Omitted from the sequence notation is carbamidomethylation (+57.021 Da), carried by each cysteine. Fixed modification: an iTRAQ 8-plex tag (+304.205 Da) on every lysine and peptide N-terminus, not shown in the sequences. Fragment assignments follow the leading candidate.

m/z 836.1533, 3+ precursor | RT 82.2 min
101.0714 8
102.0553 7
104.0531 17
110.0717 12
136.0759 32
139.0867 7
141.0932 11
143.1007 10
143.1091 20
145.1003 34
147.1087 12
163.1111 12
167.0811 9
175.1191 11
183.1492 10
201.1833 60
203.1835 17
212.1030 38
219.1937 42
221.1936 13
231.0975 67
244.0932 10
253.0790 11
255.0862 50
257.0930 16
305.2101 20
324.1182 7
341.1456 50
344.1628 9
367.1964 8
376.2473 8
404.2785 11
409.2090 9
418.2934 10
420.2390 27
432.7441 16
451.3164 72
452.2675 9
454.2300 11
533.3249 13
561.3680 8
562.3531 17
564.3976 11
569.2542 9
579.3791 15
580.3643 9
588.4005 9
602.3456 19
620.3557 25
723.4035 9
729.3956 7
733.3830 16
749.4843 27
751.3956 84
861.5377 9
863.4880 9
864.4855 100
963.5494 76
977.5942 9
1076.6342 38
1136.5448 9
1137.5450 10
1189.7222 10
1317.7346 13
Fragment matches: 451.3164 [y1], 579.3791 [y2], 749.4843 [y4], 977.5942 [y6], 1317.7346 [y9], 420.2390 [b1], 533.3249 [b2], 620.3557 [b3], 751.3956 [b4], 864.4855 [b5], 963.5494 [b6], 1076.6342 [b7], 1189.7222 [b8], 561.3680 [y2-18], 562.3531 [y2-17], 602.3456 [b3-18], 733.3830 [b4-18], 723.4035 [a4], 212.1030 [int. PN], 244.0932 [int. NE], 341.1456 [int. PNE], 454.2300 [int. LPNE], 569.2542 [int. PNEID], 101.0714 [imm(Q)], 102.0553 [imm(E)], 104.0531 [imm(M)]
Peptide: DLSMIVLLPNEIDGLQK
Chance of being right: 99%
Alternatives: -
Modifications: only the fixed ones
Molecular formula: C98[13C]14H192N26[15N]2O33S
Mass error: +1.7 ppm
Intensity explained: 53%
Bonds covered: 12 of 16
Order not shown by the fragments: P9-E11, I12-D13, G14-L15

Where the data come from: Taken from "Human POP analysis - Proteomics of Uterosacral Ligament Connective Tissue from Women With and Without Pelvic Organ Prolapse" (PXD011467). The sample was sourced from Homo sapiens. The protein sample was treated with trypsin for digestion. Instrument used: Q Exactive.